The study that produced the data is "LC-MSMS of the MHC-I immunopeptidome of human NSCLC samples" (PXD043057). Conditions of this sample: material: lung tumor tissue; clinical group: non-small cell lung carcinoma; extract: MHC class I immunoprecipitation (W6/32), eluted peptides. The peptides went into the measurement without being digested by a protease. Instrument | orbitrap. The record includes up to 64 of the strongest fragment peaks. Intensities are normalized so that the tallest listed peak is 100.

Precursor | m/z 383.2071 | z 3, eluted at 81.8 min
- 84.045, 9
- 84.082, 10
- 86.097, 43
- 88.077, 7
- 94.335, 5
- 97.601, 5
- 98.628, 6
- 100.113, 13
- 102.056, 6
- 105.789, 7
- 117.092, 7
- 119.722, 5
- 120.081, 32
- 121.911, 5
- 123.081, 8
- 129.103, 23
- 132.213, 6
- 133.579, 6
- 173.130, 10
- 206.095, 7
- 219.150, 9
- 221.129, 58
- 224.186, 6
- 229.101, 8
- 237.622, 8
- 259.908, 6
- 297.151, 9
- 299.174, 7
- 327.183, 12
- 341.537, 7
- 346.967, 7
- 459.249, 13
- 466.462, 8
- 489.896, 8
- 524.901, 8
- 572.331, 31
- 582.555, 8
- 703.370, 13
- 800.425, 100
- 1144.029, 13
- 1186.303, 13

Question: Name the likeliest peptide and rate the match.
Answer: TFVPMLHRF
Certainty: 99%
Could also be: none close

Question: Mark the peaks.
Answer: 459.249 y3, 572.331 y4, 703.370 y5, 800.425 y6, 221.129 a2, 229.101 internal PM, 86.097 immonium L/I, 120.081 immonium F

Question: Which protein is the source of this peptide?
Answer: Sphingosine-1-phosphate phosphatase 2 (SGPP2, Q8IWX5), residues 387 to 395.